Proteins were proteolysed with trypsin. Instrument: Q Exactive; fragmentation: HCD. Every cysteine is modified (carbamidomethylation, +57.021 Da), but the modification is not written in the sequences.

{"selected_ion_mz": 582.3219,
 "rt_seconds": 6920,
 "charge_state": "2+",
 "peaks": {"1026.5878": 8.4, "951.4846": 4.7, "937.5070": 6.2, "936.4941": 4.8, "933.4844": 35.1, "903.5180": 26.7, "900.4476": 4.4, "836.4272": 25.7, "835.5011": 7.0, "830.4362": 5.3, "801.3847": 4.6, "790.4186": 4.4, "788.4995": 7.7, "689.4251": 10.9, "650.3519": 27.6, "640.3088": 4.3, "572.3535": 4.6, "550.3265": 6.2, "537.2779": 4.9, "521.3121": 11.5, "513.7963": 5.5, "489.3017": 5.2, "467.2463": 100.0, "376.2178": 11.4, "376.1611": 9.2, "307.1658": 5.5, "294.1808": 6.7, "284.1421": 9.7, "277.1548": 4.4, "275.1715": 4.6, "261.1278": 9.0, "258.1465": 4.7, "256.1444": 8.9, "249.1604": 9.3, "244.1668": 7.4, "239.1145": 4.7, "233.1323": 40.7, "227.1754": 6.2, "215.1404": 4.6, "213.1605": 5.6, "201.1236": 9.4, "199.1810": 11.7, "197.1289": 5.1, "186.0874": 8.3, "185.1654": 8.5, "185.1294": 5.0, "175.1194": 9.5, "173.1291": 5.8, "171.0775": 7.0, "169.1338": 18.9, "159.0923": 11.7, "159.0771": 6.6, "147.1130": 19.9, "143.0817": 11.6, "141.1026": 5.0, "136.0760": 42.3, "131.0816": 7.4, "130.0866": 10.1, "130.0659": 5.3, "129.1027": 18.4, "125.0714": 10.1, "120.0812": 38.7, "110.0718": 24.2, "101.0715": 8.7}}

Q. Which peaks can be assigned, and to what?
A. immonium Q = 101.0715, y(1)-H2O = 129.1027, y(1)-NH3 = 130.0866, y(1) = 147.1130, b(2)-CH4SO = 197.1289, a(2) = 233.1323, y(2)-NH3 = 258.1465, b(2) = 261.1278, y(2) = 275.1715, b(3) = 376.1611, y(3) = 376.2178, y(4) = 489.3017, p-CH4SO++ = 550.3265, y(6) = 689.4251, y(7) = 788.4995, y(8) = 903.5180

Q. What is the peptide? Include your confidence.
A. M(ox)IDVSLLTQK [very strong, 99%]

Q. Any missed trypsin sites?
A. No, none.

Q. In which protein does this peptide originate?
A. Xaa-Pro aminopeptidase 1 (XPNPEP1, A0A8V0ZD89, Gallus gallus), residues 571 to 580.